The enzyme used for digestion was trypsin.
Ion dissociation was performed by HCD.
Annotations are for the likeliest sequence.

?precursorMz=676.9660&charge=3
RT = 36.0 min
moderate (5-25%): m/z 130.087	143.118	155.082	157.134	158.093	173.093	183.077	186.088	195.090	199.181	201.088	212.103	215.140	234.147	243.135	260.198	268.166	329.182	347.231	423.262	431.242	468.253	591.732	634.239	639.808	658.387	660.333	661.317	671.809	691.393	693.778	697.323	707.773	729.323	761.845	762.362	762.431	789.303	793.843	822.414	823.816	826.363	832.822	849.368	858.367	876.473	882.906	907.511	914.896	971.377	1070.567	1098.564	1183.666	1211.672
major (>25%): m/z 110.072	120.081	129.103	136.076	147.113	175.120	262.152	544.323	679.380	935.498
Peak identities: immonium Y (136.076), y1-NH3 (158.093), a2 (173.093), y1 (175.120), b2-H2O (183.077), b2 (201.088), y2 (262.152), y11-CH4SO++ (639.808), y11++ (671.809), y12-CH4SO++ (697.323), y12++ (729.323), y13-CH4SO++ (761.845), y13++ (793.843), y14-CH4SO++ (826.363), y14-H2O++ (849.368), y14++ (858.367)
Ranking:
#1 EAIEEDLAEGYREM[Oxidation]DSR [fairly high, 90%]
Mods: oxidation on M14
Formula: C82H129N23O35S
Calculated mass: 2027.8742 Da
Mass error: +1.0 ppm
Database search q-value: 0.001
Stretches of unproven order: E1-A2, L7-D15